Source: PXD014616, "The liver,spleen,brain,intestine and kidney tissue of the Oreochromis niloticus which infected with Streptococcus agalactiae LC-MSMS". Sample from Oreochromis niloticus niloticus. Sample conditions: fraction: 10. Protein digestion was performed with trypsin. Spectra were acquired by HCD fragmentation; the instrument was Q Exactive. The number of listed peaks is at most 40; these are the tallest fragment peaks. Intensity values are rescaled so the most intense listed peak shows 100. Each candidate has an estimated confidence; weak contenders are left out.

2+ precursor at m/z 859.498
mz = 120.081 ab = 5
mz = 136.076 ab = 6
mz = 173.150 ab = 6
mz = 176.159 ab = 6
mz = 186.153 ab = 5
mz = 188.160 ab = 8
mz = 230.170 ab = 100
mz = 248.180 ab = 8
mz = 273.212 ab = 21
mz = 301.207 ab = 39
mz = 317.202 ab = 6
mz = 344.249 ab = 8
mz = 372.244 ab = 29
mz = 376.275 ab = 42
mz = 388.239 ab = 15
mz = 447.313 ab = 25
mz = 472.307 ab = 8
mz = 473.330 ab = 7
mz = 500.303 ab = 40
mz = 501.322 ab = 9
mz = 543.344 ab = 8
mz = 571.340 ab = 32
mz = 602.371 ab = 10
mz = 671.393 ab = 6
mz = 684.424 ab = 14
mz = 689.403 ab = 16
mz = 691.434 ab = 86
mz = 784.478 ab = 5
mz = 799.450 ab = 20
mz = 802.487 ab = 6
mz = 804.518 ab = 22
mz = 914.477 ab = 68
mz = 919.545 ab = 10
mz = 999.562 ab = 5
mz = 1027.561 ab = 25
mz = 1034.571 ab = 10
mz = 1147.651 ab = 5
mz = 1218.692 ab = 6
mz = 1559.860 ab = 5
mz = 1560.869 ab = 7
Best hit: (+229.16)-AAQAIDDIPFAK(+229.16) (secure, 99%)
PTMs: a TMT 6/10/11-plex tag on the N-terminus and a TMT 6/10/11-plex tag on K12
Theoretical neutral mass: 1716.9816 Da
Matched intensity: 83%
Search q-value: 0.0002
Taxon: Oreochromis niloticus
What each peak is: 120.081 is immonium F, 230.170 is tag ion, 273.212 is a1+, 301.207 is b1+, 344.249 is a2+, 372.244 is b2+, 376.275 is y1+, 447.313 is y2+, 472.307 is a3+, 500.303 is b3+, 543.344 is a4+, 571.340 is b4+, 684.424 is b5+, 691.434 is y4+, 799.450 is b6+, 804.518 is y5+, 914.477 is b7+, 919.545 is y6+, 999.562 is a8+, 1027.561 is b8+, 1034.571 is y7+, 1147.651 is y8+, 1218.692 is y9+